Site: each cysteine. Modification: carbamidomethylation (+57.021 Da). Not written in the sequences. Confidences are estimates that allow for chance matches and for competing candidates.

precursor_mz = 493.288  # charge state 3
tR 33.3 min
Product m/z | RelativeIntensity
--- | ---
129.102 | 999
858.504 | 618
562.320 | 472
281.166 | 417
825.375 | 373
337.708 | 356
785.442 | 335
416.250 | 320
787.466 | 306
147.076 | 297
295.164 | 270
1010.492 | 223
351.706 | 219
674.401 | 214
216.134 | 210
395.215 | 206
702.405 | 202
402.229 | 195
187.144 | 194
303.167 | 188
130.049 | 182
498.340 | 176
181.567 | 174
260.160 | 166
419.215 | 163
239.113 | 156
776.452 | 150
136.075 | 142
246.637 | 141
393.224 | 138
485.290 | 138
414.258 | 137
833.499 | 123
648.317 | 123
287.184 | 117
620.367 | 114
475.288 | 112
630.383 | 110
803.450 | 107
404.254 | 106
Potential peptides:
  THRPPITISSKIQ	0.99
Modifications: none; Elemental formula: C65H112N20O19; Calculated monoisotopic mass: 1476.8413 Da; Matched intensity: 42%; From protein: Neurofilament medium polypeptide (NEFM, P07197); Residues: 425-437; Specificity: one end was not made by the enzyme
Explained peaks:
147.08	y1
260.16	y2
475.29	y4
562.32	y5
776.45	y7
620.37	y11^2+
239.11	b2
395.22	b3
246.64	b4^2+
295.16	b5^2+
702.41	b6
351.71	b6^2+
803.45	b7
402.23	b7^2+
130.05	y1-NH3
785.44	b7-H2O
393.22	b7-H2O^2+
303.17	int SSK
416.25	int ISSK

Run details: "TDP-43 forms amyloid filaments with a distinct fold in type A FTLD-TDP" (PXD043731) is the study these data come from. Sample organism: Homo sapiens. Proteins were cut into peptides with chymotrypsin. MS/MS on Orbitrap Eclipse, fragmentation by HCD.